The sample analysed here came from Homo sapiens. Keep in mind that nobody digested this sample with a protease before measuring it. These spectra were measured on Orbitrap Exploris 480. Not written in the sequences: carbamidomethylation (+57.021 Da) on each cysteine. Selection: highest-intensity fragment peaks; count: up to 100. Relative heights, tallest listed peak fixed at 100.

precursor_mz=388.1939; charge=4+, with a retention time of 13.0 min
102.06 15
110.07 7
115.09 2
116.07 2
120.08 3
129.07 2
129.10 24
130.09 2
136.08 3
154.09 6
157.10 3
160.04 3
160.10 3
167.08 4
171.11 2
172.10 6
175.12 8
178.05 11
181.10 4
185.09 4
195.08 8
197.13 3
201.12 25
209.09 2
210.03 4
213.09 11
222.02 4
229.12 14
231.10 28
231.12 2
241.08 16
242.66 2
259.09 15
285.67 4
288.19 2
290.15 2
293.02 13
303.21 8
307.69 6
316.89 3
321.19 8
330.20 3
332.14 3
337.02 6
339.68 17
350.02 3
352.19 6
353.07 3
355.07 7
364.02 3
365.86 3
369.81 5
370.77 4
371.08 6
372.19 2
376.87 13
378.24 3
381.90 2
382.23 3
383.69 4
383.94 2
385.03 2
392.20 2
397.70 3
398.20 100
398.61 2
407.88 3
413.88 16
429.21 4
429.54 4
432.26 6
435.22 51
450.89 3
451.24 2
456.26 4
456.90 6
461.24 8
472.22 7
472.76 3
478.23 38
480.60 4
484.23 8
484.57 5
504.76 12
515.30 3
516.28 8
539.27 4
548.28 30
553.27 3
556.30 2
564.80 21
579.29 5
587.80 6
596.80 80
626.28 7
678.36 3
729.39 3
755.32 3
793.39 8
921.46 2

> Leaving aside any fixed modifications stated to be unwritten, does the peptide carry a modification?
Yes, record oxidation on M10.

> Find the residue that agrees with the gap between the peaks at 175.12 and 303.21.
A gap of 128.09 fits lysine (K), residue mass 128.09.

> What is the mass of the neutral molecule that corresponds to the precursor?
From (m/z − 1.00728) × 4 we get 1548.746 Da.

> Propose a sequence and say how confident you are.
VEEPSSKDVM[Oxidation]EKR
Confidence: very strong

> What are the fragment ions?
y(10)(3+): 398.20
y(10)(2+): 596.80
y(9)(2+): 548.28
int(EE-CO): 231.10
a(2): 201.12
y(10)-CH4SO(2+): 564.80
y(5)(2+): 339.68
int(EE-H2O): 241.08
imm(E): 102.06
int(EE): 259.09
b(2): 229.12
y(8)(2+): 504.76
y(12)(3+): 484.23
y(7)(2+): 461.24
y(9)-CH4SO(2+): 516.28
y(2): 303.21
y(1): 175.12
y(6): 793.39
y(3): 432.26
y(10)-H2O(2+): 587.80
y(5)-CH4SO(2+): 307.69
y(4): 579.29
p-H2O(4+): 383.69
int(PS): 185.09
int(PS-H2O): 167.08
y(9)-H2O(2+): 539.27
int(PS-CO): 157.10
y(6)-CH4SO: 729.39
y(5): 678.36
y(9)(3+): 365.86
y(8)-CH4SO(2+): 472.76
p-NH3(4+): 383.94
y(4)(2+): 290.15
p-CH4SO(4+): 372.19

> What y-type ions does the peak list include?
y1, y2, y3, y4, y5, y6, y7, y8, y9, y10 and y12.

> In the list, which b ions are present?
b2.

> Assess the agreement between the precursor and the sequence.
The error is +0.7 ppm relative to the theoretical m/z of 388.1936.